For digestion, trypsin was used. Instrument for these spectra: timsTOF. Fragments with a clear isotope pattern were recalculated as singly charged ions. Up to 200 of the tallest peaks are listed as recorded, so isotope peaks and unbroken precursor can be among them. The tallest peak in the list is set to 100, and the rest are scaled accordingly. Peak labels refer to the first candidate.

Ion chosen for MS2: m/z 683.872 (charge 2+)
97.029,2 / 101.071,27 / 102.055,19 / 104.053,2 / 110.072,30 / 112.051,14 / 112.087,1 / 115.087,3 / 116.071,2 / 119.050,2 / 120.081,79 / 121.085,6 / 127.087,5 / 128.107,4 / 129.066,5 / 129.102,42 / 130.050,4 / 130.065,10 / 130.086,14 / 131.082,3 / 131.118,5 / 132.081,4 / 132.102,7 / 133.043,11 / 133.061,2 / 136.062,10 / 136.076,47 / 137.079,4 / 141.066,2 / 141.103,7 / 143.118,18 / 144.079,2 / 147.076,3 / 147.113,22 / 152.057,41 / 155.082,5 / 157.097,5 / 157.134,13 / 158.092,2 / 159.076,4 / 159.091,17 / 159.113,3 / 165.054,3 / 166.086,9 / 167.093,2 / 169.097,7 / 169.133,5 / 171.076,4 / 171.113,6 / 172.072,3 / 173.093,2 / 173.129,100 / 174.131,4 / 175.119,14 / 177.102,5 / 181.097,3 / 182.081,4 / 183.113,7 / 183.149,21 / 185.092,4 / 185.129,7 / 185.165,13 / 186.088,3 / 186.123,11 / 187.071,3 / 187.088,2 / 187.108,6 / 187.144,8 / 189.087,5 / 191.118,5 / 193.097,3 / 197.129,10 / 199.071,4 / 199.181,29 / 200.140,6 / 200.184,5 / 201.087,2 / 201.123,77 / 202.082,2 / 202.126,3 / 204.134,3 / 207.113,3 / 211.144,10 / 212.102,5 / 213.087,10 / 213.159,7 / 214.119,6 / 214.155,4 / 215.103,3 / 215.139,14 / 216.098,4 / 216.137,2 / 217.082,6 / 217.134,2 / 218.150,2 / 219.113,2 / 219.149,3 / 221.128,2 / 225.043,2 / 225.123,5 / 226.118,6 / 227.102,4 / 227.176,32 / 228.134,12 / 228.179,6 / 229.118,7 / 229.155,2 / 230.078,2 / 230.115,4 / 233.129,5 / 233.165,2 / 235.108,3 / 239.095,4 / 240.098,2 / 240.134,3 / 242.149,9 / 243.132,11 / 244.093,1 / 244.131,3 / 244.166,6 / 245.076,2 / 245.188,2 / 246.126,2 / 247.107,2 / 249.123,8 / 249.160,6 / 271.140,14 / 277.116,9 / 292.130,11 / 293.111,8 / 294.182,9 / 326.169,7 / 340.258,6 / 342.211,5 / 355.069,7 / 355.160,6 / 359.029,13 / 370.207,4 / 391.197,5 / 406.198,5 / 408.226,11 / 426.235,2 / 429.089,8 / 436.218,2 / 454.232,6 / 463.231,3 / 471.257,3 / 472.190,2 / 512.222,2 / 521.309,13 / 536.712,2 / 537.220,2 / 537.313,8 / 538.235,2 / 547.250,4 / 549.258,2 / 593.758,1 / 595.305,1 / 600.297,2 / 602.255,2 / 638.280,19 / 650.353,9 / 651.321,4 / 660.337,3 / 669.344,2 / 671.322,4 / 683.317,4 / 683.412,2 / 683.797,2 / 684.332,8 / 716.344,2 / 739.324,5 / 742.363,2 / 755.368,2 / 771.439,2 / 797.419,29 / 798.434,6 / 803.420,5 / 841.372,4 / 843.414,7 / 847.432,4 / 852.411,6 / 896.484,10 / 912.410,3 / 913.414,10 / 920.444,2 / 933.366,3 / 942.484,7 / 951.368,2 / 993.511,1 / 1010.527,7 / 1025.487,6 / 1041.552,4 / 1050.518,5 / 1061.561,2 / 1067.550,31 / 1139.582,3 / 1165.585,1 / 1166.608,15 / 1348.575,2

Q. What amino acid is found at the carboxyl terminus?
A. Lysine (K).

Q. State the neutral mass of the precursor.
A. Computed: 1365.729 Da. Method: (m/z − 1.00728) × 2.

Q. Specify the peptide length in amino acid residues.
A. Residues: 12.

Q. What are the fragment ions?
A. 102.055 immonium E, 120.081 immonium F, 121.085 immonium F M+1, 129.102 y1-H2O, 130.086 y1-NH3, 147.113 y1, 173.129 a2, 174.131 a2 M+1, 183.113 b2-H2O, 201.123 b2, 202.126 b2 M+1, 271.140 VGN internal, 294.182 y2, 370.207 VGNV internal, 391.197 y3-NH3, 408.226 y3, 454.232 b5-NH3, 471.257 b5, 521.309 y4, 650.353 y5, 797.419 y6, 896.484 y7, 942.484 b9-NH3, 993.511 y8-NH3, 1010.527 y8, 1050.518 y9-NH3, 1067.550 y9, 1166.608 y10

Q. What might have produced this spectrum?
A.
* SLVGNVFELNFK [0.99]

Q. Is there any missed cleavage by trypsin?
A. Zero missed sites.

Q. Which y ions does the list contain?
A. y1, y2, y3, y4, y5, y6, y7, y8, y9 and y10.

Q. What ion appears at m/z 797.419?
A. The peak at m/z 797.419 is y6: the last 6 residues (FELNFK), charge 1+.

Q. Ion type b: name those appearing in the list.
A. b2 and b5.